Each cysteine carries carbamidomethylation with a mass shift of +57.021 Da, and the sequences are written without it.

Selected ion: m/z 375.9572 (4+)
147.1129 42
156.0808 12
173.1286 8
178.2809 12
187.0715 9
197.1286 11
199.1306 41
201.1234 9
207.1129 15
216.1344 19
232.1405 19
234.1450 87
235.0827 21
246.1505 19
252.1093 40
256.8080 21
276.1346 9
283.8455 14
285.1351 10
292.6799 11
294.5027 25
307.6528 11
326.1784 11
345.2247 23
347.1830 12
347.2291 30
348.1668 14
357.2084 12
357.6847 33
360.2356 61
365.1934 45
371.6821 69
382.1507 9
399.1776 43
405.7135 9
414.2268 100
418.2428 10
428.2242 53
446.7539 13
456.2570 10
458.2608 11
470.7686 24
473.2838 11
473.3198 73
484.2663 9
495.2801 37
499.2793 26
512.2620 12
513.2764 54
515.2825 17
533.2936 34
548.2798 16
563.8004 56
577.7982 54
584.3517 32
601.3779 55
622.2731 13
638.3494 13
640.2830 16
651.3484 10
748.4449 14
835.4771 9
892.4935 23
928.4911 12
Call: LNHFPGSFQIGRK (99%)
Modified residues: none
Formula: C69H105N21O17
Error: -0.0 ppm
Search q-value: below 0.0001
Neutral mass: 1499.800 Da
Peak labels: 147.1129 (y1), 292.6799 (y5-NH3²⁺), 347.1830 (b3-H2O), 348.1668 (b3-NH3), 360.2356 (y3), 365.1934 (b3), 399.1776 (int. NHF), 418.2428 (y7²⁺), 446.7539 (y8²⁺), 473.3198 (y4), 484.2663 (a4), 495.2801 (y9²⁺), 512.2620 (b4), 584.3517 (y5-NH3), 601.3779 (y5), 748.4449 (y6), 835.4771 (y7), 892.4935 (y8)

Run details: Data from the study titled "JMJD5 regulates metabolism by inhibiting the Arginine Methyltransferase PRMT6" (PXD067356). Species listed for the study: Homo sapiens and Mus musculus. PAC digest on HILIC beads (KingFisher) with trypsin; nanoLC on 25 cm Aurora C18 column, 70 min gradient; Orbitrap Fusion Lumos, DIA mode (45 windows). Sample details: genotype: JMJD5 wild type. Enzyme: trypsin. Instrument: Orbitrap Fusion Lumos; fragmentation: HCD.